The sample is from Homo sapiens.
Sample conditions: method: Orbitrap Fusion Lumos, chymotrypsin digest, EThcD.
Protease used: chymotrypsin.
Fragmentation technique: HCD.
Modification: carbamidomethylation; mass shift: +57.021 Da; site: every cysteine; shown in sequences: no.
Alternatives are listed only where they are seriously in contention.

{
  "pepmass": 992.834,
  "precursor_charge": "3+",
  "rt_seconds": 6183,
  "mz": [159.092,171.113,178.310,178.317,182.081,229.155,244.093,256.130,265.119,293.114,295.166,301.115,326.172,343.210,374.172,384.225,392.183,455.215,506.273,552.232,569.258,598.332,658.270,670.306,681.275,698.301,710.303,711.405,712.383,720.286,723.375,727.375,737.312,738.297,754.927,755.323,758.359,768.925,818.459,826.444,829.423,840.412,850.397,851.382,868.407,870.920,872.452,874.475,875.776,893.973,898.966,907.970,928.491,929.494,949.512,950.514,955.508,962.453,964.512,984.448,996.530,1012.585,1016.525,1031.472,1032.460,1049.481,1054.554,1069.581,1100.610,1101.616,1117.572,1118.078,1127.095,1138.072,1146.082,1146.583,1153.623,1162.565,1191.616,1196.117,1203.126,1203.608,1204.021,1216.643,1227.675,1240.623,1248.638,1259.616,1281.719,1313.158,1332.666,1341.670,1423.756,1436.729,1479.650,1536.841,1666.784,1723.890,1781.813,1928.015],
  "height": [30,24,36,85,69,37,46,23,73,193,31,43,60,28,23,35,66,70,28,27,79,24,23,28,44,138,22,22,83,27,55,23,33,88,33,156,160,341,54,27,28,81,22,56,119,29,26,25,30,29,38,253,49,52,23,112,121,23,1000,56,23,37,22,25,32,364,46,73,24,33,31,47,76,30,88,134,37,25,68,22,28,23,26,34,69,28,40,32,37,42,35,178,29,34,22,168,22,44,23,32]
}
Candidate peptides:
- EYVPSAKVEVVEERQAIPLDENEGIY	almost certain
Modifications: none | Theoretical neutral mass: 2975.4764 Da | Share of listed intensity explained: 50% | Bonds covered: 13 of 25 | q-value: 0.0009 | From protein: Major vault protein (MVP, Q14764) | Residues: 364-389 | Protein's organism: Homo sapiens | Measured neutral mass: 2975.480 Da
Peak identities:
  182.08 y1
  295.17 y2
  1049.48 y9
  1162.57 y10
  293.11 b2
  392.18 b3
  874.48 b8
  872.45 b15 2+
  907.97 b16 2+
  1928.02 b17
  964.51 b17 2+
  1069.58 b19 2+
  1127.10 b20 2+
  1191.62 b21 2+
  1248.64 b22 2+
  1313.16 b23 2+
  1341.67 b24 2+
  1031.47 y9-H2O
  1032.46 y9-NH3
  374.17 b3-H2O
  898.97 b16-H2O 2+
  955.51 b17-H2O 2+
  1332.67 b24-H2O 2+
  265.12 a2
  171.11 internal GI
  244.09 internal EN
  256.13 internal PSA
  301.12 internal NEG
  326.17 internal PLD
  384.23 internal PSAK
  455.22 internal PLDE
  569.26 internal PLDEN
  698.30 internal PLDENE
Likely interfering peptide: SVRYPPEVSISGYDDNW, charge 2, m/z 992.46; its peaks: b3 343.21, b4 506.27, b7 829.42, b8 928.49